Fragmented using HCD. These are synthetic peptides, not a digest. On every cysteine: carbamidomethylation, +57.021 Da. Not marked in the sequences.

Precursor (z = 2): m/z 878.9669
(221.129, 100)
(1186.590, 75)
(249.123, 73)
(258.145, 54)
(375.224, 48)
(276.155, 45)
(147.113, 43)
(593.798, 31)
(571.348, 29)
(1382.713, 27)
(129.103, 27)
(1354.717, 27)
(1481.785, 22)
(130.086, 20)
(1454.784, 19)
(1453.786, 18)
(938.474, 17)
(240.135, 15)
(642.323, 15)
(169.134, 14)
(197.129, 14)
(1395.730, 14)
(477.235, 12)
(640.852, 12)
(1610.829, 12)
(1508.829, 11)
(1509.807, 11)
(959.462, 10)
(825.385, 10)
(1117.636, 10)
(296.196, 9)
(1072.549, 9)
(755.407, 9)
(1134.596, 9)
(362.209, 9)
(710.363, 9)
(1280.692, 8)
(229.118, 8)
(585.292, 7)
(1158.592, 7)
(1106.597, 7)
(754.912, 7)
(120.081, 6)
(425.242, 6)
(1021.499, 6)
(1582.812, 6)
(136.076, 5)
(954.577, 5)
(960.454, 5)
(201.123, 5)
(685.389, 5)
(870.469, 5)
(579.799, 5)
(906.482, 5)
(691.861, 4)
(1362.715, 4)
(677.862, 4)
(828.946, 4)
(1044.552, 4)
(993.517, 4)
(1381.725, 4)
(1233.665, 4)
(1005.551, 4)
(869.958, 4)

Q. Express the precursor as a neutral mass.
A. The value is 1755.919 Da, the product of (m/z − 1.00728) and 2.

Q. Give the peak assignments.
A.
y1 147.113
y2 276.155
y3 375.224
y5 571.348
y6 685.389
y8 954.577
y9 1117.636
y10 1280.692
y10 2+ 640.852
y11 1395.730
y12 1508.829
y12 2+ 754.912
b2 249.123
b3 362.209
b4 477.235
b7 959.462
b8 1072.549
b9 1186.590
b9 2+ 593.798
b10 2+ 642.323
b11 1382.713
b11 2+ 691.861
b12 1481.785
b13 1610.829
y1-H2O 129.103
y1-NH3 130.086
y2-H2O 258.145
b9-NH3 2+ 585.292
a2 221.129
a8 1044.552
a9 1158.592
a11 1354.717
a12 1453.786
precursor-H2O 2+ 869.958
PV-CO internal 169.134
PV internal 197.129
LD-CO internal 201.123
LD internal 229.118
PVV internal 296.196
PVVE internal 425.242
imm F 120.081
imm Y 136.076
a12 isotope 1454.784

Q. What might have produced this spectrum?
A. TFLDYYRLNPVVEK
P(correct): 0.99